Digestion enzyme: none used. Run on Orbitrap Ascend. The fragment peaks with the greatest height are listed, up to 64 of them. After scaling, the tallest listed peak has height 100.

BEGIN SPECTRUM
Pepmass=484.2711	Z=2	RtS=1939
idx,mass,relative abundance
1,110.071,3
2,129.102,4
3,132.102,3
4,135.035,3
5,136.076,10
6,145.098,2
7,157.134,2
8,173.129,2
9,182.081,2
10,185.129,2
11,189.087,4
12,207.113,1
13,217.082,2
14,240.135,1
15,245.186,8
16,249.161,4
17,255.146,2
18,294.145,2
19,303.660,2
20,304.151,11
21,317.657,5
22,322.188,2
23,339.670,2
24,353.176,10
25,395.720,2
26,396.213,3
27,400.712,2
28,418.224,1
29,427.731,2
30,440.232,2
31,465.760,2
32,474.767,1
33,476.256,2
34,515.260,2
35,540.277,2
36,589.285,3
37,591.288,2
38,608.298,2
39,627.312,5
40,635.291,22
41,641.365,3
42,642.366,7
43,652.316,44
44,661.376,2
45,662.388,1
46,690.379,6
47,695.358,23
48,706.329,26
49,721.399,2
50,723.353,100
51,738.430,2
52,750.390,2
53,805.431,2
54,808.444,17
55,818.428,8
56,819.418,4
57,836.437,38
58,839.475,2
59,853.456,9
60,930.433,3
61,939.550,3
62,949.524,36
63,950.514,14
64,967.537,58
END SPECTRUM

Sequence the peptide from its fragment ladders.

Taking the precursor at m/z 484.2711 with its charge of 2+, we get a neutral mass of 966.528 Da.

The y series is read from the C-terminus and starts from water plus a proton (19.018):
y1 132.102: +113.084 = L/I
y2 245.186: +113.084 = L/I
y 738.430: +493.244 = a gap of unknown composition
y 839.475: +101.045 = T
Step from the last y ion to MH+: 128.06 = Q

b series read N-terminus first; origin at a proton (1.007):
b 515.260: +514.253 = a gap of unknown composition
b 652.316: +137.056 = H
b 723.353: +71.037 = A
b 836.437: +113.084 = L/I
From the final b ion to the full peptide (MH+, water subtracted): 113.09 = L/I

The complement of y 738.430 lies 285.15 from b 515.260: a gap that could be E + R, or V + W

So far the sequence reads QT[285.15]HALL, with masses in place of the unread parts. Any L could be I.

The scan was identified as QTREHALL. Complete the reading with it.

285.15 = RE (calculated 285.144)
Whole peptide: calculated 966.525 Da, measured 966.528.

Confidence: 99%
Annotation: 110.071 = H immonium, 132.102 = y(1), 157.134 = int AL-CO, 185.129 = int AL, 245.186 = y(2), 317.657 = b(5)-H2O(2+), 322.188 = int HAL, 353.176 = b(6)-H2O(2+), 515.260 = b(4), 635.291 = b(5)-NH3, 652.316 = b(5), 695.358 = a(6), 706.329 = b(6)-NH3, 721.399 = y(6)-NH3, 723.353 = b(6), 738.430 = y(6), 808.444 = a(7), 818.428 = b(7)-H2O, 819.418 = b(7)-NH3, 836.437 = b(7), 839.475 = y(7), 967.537 = prec